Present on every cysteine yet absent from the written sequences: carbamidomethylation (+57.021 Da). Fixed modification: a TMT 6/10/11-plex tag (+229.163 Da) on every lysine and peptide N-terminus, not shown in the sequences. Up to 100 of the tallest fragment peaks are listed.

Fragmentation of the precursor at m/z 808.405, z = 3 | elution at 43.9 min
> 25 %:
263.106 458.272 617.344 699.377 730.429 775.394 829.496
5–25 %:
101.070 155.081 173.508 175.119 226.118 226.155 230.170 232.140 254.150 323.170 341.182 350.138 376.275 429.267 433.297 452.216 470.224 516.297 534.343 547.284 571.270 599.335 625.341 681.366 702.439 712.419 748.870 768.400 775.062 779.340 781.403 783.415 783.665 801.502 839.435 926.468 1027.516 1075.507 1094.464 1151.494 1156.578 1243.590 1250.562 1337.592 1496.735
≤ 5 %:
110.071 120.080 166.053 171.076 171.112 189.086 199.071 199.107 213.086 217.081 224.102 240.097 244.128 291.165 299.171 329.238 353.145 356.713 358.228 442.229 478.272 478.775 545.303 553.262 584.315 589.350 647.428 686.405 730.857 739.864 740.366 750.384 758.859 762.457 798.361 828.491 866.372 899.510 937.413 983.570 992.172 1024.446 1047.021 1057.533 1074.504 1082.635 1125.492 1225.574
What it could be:
- GAASTLVPGVSETSASPGS[Phospho]PSVR [low]
- GAASTLVPGVSETSAS[Phospho]PGSPSVR [low]
Protein: Helicase SRCAP (SRCAP, Q6ZRS2)
Protein positions: 2772-2794
Taxon: Homo sapiens
Neutral mass: 2422.193 Da
Explained peaks for the first candidate:
* 175.12 = y1 +R
* 458.27 = y4 +PSV
* 779.34 = y7 +PGS[Phospho]
* 866.37 = y8 +S
* 937.41 = y9 +A
* 1024.45 = y10 +S
* 1125.49 = y11 +T
* 358.23 = b2 +GA
* 429.27 = b3 +A
* 516.30 = b4 +S
* 617.34 = b5 +T
* 730.43 = b6 +L
* 829.50 = b7 +V
* 983.57 = b9 +PG
* 1082.64 = b10 +V
* 584.32 = y6-H3PO4
* 681.37 = y7-H3PO4
* 768.40 = y8-H3PO4
* 839.44 = y9-H3PO4
* 926.47 = y10-H3PO4
* 1027.52 = y11-H3PO4
* 1243.59 = y13-H3PO4
* 1496.74 = y16-H3PO4
* 748.87 = y16-H3PO4++
* 599.34 = b5-H2O
* 712.42 = b6-H2O
* 589.35 = a5
* 801.50 = a7
* 155.08 = internal PG
* 171.08 = internal ST-H2O
* 189.09 = internal ST
* 199.07 = internal SE-H2O
* 217.08 = internal SE
* 226.12 = internal GVS-H2O
* 244.13 = internal GVS
* 254.15 = internal VPG
* 341.18 = internal PGVS
* 470.22 = internal PGVSE
* 571.27 = internal PGVSET
* 230.17 = cleaved tag

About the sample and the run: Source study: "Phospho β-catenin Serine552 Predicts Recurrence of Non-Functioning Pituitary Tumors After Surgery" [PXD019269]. The analysed material came from Homo sapiens. Sample conditions: material: pituitary tumour tissue; clinical group: non-functioning pituitary tumour; extract: TiO2 phosphopeptide enrichment; tmt channels: non-invasive/non-recurrent (126), invasive (127, 129), recurrent (130); fraction: bRPLC fraction 2. The proteins were cleaved with trypsin. Instrument = LTQ Orbitrap; fragmentation = HCD.